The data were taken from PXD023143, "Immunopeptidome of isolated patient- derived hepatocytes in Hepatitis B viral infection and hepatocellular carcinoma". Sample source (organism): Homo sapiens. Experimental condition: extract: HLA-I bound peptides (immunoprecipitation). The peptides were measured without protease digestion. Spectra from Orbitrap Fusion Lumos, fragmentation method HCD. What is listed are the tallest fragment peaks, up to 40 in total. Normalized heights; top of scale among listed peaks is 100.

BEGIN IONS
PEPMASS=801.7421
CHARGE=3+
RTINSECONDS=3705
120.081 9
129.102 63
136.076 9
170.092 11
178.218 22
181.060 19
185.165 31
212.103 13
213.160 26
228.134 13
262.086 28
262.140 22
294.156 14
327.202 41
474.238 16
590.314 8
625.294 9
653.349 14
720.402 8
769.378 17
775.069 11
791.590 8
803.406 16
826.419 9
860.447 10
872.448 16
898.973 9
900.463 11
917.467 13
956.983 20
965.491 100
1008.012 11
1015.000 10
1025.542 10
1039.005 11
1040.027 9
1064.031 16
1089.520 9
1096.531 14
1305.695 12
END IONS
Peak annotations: imm. F at 120.081; a2 at 185.165; internal-PN at 212.103; b2 at 213.160; internal-LN at 228.134; internal-NM(ox) at 262.086; y2 at 262.140; b3 at 327.202; b4 at 474.238; y5 at 590.314; internal-PNLNAD at 625.294; y11++ at 653.349; y14++ at 803.406; y17-NH3++ at 956.983; y17++ at 965.491; b18++ at 1015.000; y18++ at 1039.005; y11 at 1305.695
Potential peptides:
- VLNM(ox)PNLNADQRNGFIQSLKD	high
Chemical formula: C102H167N31O34S; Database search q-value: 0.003; Organism: Staphylococcus aureus